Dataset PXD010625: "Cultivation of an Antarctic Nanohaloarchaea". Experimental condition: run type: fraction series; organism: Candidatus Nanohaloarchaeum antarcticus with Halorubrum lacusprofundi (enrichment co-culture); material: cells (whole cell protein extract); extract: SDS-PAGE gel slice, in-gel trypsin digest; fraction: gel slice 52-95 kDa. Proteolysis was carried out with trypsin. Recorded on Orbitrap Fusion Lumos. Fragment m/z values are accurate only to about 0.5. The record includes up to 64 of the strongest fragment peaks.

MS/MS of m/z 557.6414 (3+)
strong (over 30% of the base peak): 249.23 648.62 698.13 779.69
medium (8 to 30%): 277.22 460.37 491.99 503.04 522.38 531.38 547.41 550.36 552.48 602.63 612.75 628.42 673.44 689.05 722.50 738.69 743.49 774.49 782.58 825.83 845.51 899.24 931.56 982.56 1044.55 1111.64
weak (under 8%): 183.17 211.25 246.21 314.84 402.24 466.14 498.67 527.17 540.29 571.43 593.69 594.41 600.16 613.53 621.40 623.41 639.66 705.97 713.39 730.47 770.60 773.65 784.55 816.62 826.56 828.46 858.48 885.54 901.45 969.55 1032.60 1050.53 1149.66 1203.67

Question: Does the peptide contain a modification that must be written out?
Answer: Negative.

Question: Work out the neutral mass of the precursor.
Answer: That works out to 1669.902 Da: (m/z − 1.00728) × 3.

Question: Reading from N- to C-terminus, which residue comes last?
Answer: K (lysine).

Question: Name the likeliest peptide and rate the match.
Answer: LYVAIEHATPSGSVVK (99%)

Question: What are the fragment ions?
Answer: 246.21: y2; 673.44: y7; 774.49: y8; 845.51: y9; 982.56: y10; 491.99: y10++; 1111.64: y11; 612.75: y12++; 648.62: y13++; 698.13: y14++; 779.69: y15++; 277.22: b2; 826.56: b7; 713.39: b14++; 828.46: y9-NH3; 547.41: y11-H2O++; 689.05: y14-H2O++; 770.60: y15-H2O++; 249.23: a2